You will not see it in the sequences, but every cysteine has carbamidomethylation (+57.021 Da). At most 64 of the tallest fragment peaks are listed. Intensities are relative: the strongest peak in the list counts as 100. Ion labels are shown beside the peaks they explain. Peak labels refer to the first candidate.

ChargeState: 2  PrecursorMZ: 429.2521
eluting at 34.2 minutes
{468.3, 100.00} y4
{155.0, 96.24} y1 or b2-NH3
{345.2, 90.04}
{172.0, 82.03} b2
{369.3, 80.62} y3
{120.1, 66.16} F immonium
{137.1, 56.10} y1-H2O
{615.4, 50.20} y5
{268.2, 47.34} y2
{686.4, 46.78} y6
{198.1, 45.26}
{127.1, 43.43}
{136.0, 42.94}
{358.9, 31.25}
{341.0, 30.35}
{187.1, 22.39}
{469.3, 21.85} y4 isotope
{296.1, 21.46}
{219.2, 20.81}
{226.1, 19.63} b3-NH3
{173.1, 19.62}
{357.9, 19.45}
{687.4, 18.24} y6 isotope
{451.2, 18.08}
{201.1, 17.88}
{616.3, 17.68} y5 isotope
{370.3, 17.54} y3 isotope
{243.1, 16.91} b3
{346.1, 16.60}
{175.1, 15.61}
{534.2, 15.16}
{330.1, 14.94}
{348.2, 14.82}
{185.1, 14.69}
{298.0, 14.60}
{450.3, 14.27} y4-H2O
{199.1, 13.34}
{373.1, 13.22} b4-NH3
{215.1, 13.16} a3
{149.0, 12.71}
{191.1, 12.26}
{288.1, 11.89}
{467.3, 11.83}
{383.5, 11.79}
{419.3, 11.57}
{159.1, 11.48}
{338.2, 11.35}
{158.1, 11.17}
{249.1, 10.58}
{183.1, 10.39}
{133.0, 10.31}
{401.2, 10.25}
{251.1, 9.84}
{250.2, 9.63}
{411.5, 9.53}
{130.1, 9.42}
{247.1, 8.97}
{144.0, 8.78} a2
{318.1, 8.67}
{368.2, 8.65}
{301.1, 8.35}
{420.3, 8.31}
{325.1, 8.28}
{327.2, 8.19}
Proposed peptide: GNAFVTLK[Label:13C(6)15N(2)]
Posterior probability: 99%
Not ruled out: none in contention
Formula: C33[13C]6H64N8[15N]2O11 | Monoisotopic mass: 856.4898 Da | Explained intensity: 50% | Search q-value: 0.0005 | Source protein: Eukaryotic translation initiation factor 4B (TIF3, P34167) | Residues: 148-155 | Organism: Saccharomyces cerevisiae

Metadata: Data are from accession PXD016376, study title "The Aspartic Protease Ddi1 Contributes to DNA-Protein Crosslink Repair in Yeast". Sample from Saccharomyces cerevisiae. The sample: material: chromatin fraction. Proteins were digested with trypsin. Recorded with HCD fragmentation (instrument: Orbitrap Fusion). Fragment masses are of low resolution, good to about 0.5 m/z.